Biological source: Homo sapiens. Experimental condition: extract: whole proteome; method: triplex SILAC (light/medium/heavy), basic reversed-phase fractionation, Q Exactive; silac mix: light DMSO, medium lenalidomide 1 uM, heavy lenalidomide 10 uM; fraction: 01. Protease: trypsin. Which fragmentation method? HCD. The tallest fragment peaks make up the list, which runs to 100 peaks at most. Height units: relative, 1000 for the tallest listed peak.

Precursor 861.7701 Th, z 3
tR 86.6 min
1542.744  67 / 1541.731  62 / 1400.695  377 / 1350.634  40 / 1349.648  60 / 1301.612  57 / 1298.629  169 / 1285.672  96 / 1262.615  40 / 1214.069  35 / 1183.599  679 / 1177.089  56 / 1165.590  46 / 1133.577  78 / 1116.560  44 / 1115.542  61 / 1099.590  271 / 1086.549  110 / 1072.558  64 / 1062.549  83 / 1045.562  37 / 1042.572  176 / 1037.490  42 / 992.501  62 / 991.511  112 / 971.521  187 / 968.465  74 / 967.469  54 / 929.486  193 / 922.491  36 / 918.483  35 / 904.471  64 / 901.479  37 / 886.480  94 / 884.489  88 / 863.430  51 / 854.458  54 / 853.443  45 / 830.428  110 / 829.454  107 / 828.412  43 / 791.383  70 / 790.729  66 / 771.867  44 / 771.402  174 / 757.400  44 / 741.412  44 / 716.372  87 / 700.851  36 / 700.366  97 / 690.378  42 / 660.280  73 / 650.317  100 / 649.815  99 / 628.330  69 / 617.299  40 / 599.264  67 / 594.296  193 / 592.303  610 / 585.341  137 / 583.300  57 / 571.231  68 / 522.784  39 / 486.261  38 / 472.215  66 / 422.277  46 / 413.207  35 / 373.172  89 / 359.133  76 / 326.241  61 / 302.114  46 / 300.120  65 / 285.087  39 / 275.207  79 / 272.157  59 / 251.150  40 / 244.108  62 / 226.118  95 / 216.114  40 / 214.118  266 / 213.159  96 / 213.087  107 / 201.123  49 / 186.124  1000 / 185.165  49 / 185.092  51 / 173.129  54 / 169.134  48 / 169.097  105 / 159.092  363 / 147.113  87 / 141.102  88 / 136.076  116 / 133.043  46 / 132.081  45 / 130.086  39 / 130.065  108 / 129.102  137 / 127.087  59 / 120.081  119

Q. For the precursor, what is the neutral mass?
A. 2582.288 Da, i.e. (m/z − 1.00728) × 3.

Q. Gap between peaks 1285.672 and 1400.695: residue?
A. Taking the difference yields 115.023, in agreement with aspartate (D), residue mass 115.027.

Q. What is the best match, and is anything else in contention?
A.
1. NVPFRSEVLGWDPDSLADYFKK 99%

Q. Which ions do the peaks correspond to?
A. 120.081 immonium F; 129.102 y1-H2O; 130.086 y1-NH3; 136.076 immonium Y; 147.113 y1; 159.092 immonium W; 173.129 SL-CO internal; 185.092 DP-CO internal; 185.165 VL-CO internal; 186.124 a2; 201.123 SL internal; 213.087 DP internal; 213.159 VL internal; 214.118 b2; 216.114 GW-CO internal; 244.108 GW internal; 275.207 y2; 300.120 PDS internal; 302.114 WD internal; 359.133 GWD internal; 422.277 y3; 486.261 y8 2+; 583.300 y10-H2O 2+; 585.341 y4; 592.303 y10 2+; 599.264 PDSLAD internal; 649.815 y11 2+; 650.317 y11 2+ iso1; 700.366 y5; 700.851 b12 2+; 716.372 PFRSEV internal; 771.402 y6; 790.729 y20 3+; 884.489 y7; 929.486 b8; 971.521 y8; 1042.572 b9; 1086.549 y9; 1099.590 b10; 1165.590 y10-H2O; 1177.089 y20-NH3 2+; 1183.599 y10; 1285.672 b11; 1298.629 y11; 1400.695 b12; 1541.731 y13; 1542.744 y13 iso1